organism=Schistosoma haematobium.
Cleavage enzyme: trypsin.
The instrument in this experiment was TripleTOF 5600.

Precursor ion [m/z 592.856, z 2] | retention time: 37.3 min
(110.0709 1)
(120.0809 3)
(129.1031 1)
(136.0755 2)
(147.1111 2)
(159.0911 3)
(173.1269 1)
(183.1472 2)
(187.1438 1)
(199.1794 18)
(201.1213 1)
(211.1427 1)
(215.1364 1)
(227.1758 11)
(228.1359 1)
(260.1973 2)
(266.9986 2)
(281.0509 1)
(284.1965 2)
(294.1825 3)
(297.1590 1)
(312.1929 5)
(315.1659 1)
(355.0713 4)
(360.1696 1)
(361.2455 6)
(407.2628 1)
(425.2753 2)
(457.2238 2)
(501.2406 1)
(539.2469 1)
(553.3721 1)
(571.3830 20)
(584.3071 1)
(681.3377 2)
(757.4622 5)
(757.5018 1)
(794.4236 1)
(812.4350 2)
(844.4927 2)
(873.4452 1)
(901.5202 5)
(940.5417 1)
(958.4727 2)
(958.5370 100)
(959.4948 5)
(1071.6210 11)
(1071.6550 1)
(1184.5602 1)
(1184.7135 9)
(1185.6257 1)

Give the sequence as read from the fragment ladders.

The precursor m/z of 592.856 at charge 2+ translates to a neutral mass of 1183.697 Da.

y ions in order from the C-terminus, measured from water plus a proton (19.018):
y1 147.1111: +128.0933 = K
y2 260.1973: +113.0862 = L/I
y3 361.2455: +101.0482 = T
y5 571.3830: +210.1375 = tentatively L/I + P, order unknown
y6 757.4622: +186.0792 = W
y7 844.4927: +87.0305 = S
y8 901.5202: +57.0275 = G
y9 958.5370: +57.0168 = G
y10 1071.6210: +113.0840 = L/I
Remainder from the last y ion to MH+: 113.08 = L/I

b-ion ladder, read starting at the N-terminus, from a single proton (1.007):
b2 227.1758: +226.1685 = perhaps L/I + L/I
b3 284.1965: +57.0207 = G

Combined: LLGGSW<210.1375>TLK. These steps give only the mass of each gap. L stands for leucine or isoleucine, which have the same mass.

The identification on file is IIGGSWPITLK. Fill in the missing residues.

- PI: calculated 210.137, observed 210.1375
The peptide's calculated mass is 1183.696 Da.

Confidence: 99%
Matched peaks:
y1 +K: 147.1111
y2 +L: 260.1973
y3 +T: 361.2455
y5 +PI: 571.3830
y6 +W: 757.4622
y7 +S: 844.4927
y8 +G: 901.5202
y9 +G: 958.5370
y10 +I: 1071.6210
b2 +II: 227.1758
b3 +G: 284.1965
y1-18: 129.1031
y5-18: 553.3721
a2: 199.1794
precursor: 1184.7135
int(PI): 211.1427
int(IGG): 228.1359
int(PIT-18): 294.1825
int(PIT): 312.1929
int(IGGS): 315.1659
int(PITL): 425.2753
imm(W): 159.0911